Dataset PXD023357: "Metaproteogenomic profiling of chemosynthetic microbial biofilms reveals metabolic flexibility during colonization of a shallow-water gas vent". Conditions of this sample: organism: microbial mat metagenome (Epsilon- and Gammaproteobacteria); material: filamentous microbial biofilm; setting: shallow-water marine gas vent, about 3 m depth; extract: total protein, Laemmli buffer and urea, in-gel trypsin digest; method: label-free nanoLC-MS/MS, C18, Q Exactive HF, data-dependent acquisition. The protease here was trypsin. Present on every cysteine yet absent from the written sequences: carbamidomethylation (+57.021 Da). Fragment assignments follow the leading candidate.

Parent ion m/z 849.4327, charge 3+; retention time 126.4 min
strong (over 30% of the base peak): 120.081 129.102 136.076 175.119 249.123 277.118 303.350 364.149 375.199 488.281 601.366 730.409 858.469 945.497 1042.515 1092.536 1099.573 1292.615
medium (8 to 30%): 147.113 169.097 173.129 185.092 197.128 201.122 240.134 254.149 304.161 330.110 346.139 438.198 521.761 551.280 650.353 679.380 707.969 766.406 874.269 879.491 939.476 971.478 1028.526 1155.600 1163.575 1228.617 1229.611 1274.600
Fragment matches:
120.081 → Imm-F
173.129 → SI-CO internal
175.119 → y1
201.122 → SI internal
249.123 → a2
277.118 → b2
304.161 → y2
346.139 → b3-H2O
364.149 → b3
375.199 → y3
438.198 → PPQD internal
488.281 → y4
521.761 → b9(2+)
551.280 → PPQDI internal
601.366 → y5
650.353 → PPQDIV internal
730.409 → y6
858.469 → y7
939.476 → y17-CH4SO(2+)
945.497 → y8
971.478 → y17(2+)
1042.515 → b9
1092.536 → y9
1099.573 → y10-CH4SO
1155.600 → b10
1163.575 → y10
1228.617 → y11-CH4SO
1229.611 → y11-CH4SO iso1
1274.600 → y11-H2O
1292.615 → y11
ID: FESIKPPQDIVEAM[+15.9949]SQEIIAER
Est. probability: 0.99
Theoretical neutral mass: 2545.2734 Da | Precursor error: +1.1 ppm | Backbone bonds with an ion: 16 of 21 | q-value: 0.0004 | Measured neutral mass: 2545.276 Da